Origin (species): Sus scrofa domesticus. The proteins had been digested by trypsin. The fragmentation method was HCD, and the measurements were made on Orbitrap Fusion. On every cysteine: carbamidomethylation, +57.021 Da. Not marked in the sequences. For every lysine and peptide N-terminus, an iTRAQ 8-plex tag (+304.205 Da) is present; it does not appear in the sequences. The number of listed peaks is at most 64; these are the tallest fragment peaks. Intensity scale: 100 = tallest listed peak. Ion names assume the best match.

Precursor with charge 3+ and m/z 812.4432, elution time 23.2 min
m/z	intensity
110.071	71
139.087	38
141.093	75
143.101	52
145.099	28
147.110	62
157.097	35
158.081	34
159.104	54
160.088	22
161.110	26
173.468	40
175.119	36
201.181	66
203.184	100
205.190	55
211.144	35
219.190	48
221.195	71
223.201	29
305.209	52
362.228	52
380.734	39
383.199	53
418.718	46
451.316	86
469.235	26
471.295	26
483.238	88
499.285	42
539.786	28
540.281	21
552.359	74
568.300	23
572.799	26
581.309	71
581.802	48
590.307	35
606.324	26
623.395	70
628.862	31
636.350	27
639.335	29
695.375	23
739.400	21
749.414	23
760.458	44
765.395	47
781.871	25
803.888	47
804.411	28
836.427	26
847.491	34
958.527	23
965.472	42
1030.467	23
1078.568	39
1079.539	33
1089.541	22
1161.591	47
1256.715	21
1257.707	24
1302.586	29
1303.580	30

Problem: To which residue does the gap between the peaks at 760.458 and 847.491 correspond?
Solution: The difference is 87.033, which corresponds to serine (S), residue mass 87.032.

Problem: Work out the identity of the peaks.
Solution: 451.32 -> y1; 552.36 -> y2; 623.40 -> y3; 760.46 -> y4; 380.73 -> y4^2; 847.49 -> y5; 1256.72 -> y9; 628.86 -> y9^2; 362.23 -> b1; 499.29 -> b2; 636.35 -> b3; 765.40 -> b4; 383.20 -> b4^2; 836.43 -> b5; 418.72 -> b5^2; 965.47 -> b6; 483.24 -> b6^2; 1078.57 -> b7; 539.79 -> b7^2; 590.31 -> b8^2; 695.38 -> b10^2; 958.53 -> y6-NH3; 1161.59 -> b8-H2O; 581.31 -> b8-H2O^2; 471.30 -> a2; 211.14 -> int. PL; 110.07 -> imm H; 305.21 -> tag ion; 1257.71 -> y9 isotope

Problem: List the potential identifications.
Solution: GHHEAELTPLAQSHATK (secure)

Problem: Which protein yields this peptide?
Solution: Myoglobin (MB, P02189), residues 81 to 97; it is shared, with other genes numbering 4.

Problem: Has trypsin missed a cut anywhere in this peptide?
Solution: Zero missed sites.